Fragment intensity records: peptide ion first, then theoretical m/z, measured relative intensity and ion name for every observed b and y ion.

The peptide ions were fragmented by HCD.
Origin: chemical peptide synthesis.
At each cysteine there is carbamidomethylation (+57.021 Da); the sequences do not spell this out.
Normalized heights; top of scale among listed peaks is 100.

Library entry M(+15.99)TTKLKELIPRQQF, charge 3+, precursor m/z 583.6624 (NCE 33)
166.086 5 y1
249.090 7 b2
294.145 1 y2
338.182 9 y5^2+
350.138 1 b3
360.210 1 b6^2+
394.724 1 y6^2+
422.203 1 y3
424.731 4 b7^2+
478.233 1 b4
481.273 8 b8^2+
537.815 3 b9^2+
578.305 3 y4
579.835 1 y9^2+
591.317 3 b5
636.377 1 y10^2+
664.392 1 b11^2+
675.357 100 y5
700.425 1 y11^2+
719.412 2 b6
728.421 1 b12^2+
750.948 3 y12^2+
788.441 8 y6
792.451 2 b13^2+
801.472 2 y13^2+
848.455 2 b7
901.525 5 y7
961.539 3 b8
1030.568 3 y8
1074.623 1 b9
1158.663 1 y9
1271.747 1 y10

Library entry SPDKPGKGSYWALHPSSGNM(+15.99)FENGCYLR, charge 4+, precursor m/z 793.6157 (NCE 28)
175.119 29 y1
185.092 15 b2
288.203 9 y2
300.119 14 b3
428.214 19 b4
451.266 12 y3
570.286 5 b16^3+
602.293 4 b11^2+
611.297 8 y4
637.812 9 b12^2+
656.318 37 b19^3+
668.318 50 y5
705.330 30 b20^3+
762.883 15 b14^2+
773.342 14 y19^3+
782.361 100 y6
854.389 10 b24^3+
911.404 46 y7
983.974 49 b19^2+
1057.492 22 b20^2+
1058.472 43 y8
1077.978 8 y18^2+
1387.700 9 b13

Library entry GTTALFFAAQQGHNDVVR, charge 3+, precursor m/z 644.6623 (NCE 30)
159.076 9 b2
175.119 17 y1
260.124 2 b3
274.187 5 y2
331.161 17 b4
373.256 9 y3
444.245 7 b5
488.283 5 y4
526.765 8 y9^2+
562.284 36 y10^2+
597.802 42 y11^2+
602.326 11 y5
671.337 72 y12^2+
739.385 10 y6
744.871 100 y13^2+
796.406 30 y7
801.413 48 y14^2+
836.931 18 y15^2+
887.455 9 y16^2+
924.465 19 y8
1052.523 10 y9
1123.560 9 y10
1194.597 7 y11
1341.666 4 y12

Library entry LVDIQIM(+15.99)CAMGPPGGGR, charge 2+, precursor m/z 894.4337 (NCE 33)
175.119 8 y1
213.160 27 b2
232.140 4 y2
289.162 3 y3
328.187 100 b3
346.183 10 y4
441.271 13 b4
443.236 16 y5
540.289 60 y6
569.329 11 b5
597.310 83 y7
682.413 4 b6
728.351 46 y8
799.388 26 y9
829.449 2 b7
959.419 42 y10
1106.454 36 y11
1219.538 25 y12
1347.597 14 y13

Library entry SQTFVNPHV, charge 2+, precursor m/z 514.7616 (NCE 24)
118.086 1 y1
216.098 67 b2
255.145 7 y2
317.146 15 b3
352.198 19 y3
356.692 1 y6^2+
407.216 3 y7^2+
456.222 2 b8^2+
464.214 3 b4
466.241 14 y4
471.246 2 y8^2+
563.282 3 b5
565.309 23 y5
677.325 2 b6
712.378 37 y6
813.425 100 y7

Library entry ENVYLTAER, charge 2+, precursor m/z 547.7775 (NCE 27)
175.119 6 y1
244.093 53 b2
295.169 1 y5^2+
304.162 5 y2
343.161 22 b3
375.199 20 y3
376.701 4 y6^2+
426.235 2 y7^2+
476.246 86 y4
483.256 1 y8^2+
506.225 3 b4
589.330 94 y5
619.309 1 b5
720.356 1 b6
752.394 100 y6
791.393 1 b7
851.462 26 y7
965.505 1 y8

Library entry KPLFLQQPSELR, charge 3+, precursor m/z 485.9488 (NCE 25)
175.119 2 y1
226.155 3 b2
288.203 8 y2
300.199 2 b5^2+
301.169 33 y5^2+
339.239 5 b3
364.229 15 b6^2+
417.246 4 y3
428.258 6 b7^2+
485.769 2 y8^2+
486.307 26 b4
504.278 11 y4
599.392 28 b5
601.330 100 y5
727.450 28 b6
729.389 12 y6
855.509 12 b7